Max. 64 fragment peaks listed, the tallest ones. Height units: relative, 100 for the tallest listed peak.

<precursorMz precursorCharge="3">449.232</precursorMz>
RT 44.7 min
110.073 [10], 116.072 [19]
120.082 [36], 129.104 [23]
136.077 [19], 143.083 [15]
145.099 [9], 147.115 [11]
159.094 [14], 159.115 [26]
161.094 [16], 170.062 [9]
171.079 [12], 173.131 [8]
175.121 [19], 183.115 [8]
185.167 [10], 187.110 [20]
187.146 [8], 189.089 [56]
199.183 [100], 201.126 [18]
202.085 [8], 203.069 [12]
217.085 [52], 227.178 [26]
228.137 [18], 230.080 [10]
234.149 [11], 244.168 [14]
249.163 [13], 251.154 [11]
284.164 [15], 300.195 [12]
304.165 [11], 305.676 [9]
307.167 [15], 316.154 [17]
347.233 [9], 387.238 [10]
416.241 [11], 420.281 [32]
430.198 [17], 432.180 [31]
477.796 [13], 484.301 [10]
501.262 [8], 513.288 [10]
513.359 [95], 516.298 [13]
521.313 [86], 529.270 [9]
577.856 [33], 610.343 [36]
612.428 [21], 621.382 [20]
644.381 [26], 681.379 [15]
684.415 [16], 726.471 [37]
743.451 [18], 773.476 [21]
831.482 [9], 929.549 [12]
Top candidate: INDGDFSLHLSK
ID confidence: high
Other contenders: nothing close
Modifications: none
Calculated mass: 1344.6674 Da
Intensity explained: 11%
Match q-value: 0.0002
What each peak is:
imm(F) 120.08
y1-H2O 129.10
b2 228.14
y6 684.42
y1 147.12
y7++ 416.24
y2 234.15
imm(H) 110.07
y3 347.23
y7 831.48

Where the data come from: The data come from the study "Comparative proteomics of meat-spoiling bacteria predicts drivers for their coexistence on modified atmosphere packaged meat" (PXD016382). Sample details: material: bacterial cells; medium: meat simulation medium; time: exponential growth phase. The peptides come from proteins digested with trypsin. Fragmentation by HCD; spectra measured on Q Exactive HF-X.